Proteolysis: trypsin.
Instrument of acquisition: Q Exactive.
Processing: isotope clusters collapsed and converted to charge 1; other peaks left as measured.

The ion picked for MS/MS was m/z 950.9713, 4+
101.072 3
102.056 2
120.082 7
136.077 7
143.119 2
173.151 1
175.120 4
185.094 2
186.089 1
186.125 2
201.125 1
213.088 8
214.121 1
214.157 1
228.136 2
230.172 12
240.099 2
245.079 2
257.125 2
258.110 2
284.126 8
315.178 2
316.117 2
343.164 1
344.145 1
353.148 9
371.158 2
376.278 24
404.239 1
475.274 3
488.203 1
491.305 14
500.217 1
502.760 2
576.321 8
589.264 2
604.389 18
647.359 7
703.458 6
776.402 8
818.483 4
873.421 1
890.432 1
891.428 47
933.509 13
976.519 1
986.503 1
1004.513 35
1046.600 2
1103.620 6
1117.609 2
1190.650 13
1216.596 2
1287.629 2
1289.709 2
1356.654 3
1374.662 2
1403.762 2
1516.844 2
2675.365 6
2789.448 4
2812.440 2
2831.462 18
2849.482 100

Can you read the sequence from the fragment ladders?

Neutral precursor mass: 3799.856 Da, from m/z 950.9713 at charge 4+.

In the y series, reading runs from the C-terminus and begins at water plus a proton (19.018):
y1 376.278: +357.260 = K(+229.16)
y2 491.305: +115.027 = D
y3 604.389: +113.084 = L/I
y4 703.458: +99.069 = V
y5 818.483: +115.025 = D
y6 933.509: +115.026 = D
y7 1046.600: +113.091 = L/I
y8 1103.620: +57.020 = G
y9 1190.650: +87.030 = S
y10 1289.709: +99.059 = V
y11 1403.762: +114.053 = N
y12 1516.844: +113.082 = L/I
Step from the last y ion to MH+: 2284.02 = residues not identified by this step

b series (read from the N-terminus; start 1.007, a proton):
b2 404.239: +403.232 = perhaps S + S, after taking off the terminal +229.16
b3 475.274: +71.035 = A
b4 576.321: +101.047 = T
b5 647.359: +71.038 = A
b6 776.402: +129.043 = E
b7 891.428: +115.026 = D
b8 1004.513: +113.085 = L/I
b10 1216.596: +212.083 = possibly D + P (order not shown)
b11 1287.629: +71.033 = A
b12 1374.662: +87.033 = S

The complement of y 1516.844 lies 910.36 from b 1374.662: residues not identified by this step

These steps get as far as [gap 403.232]ATAEDL[gap 212.083]AS[gap 910.36]LNVSGLDDVLDK[TMT6plex], leaving the gaps open. Leu and Ile weigh the same, so both are written L.

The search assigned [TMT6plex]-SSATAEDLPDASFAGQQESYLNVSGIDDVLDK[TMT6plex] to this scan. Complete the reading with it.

The gap of 403.232 is [TMT6plex]-SS, calculated 403.227.
The gap of 212.083 is PD, calculated 212.080.
The gap of 910.36 is FAGQQESY, calculated 910.382.
Total: 3799.868 Da calculated, 3799.856 Da from the precursor.

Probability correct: 99%
Peak annotations: 891.428 b7, 1004.513 b8, 376.278 y1, 604.389 y3, 491.305 y2, 933.509 y6, 1190.650 y9, 230.172 tag ion, 776.402 b6, 284.126 int PDA, 576.321 b4, 213.088 int PD, 136.077 imm Y, 120.082 imm F, 647.359 b5, 1103.620 y8, 703.458 y4, 818.483 y5, 101.072 imm Q, 475.274 b3, 1356.654 b12-H2O, 1403.762 y11, 1046.600 y7, 1287.629 b11, 228.136 int LN, 371.158 int PDAS, 257.125 int QQ, 258.110 int QE, 589.264 int PDASFA, 1516.844 y12, 102.056 imm E, 1289.709 y10, 1374.662 b12, 316.117 int AED, 245.079 int ED, 186.125 int NV-CO, 185.094 int PD-CO, 240.099 int QE-H2O, 1216.596 b10, 986.503 b8-H2O, 976.519 a8, 214.121 int NV, 404.239 b2, 873.421 b7-H2O, 344.145 int IDD, 186.089 int GQ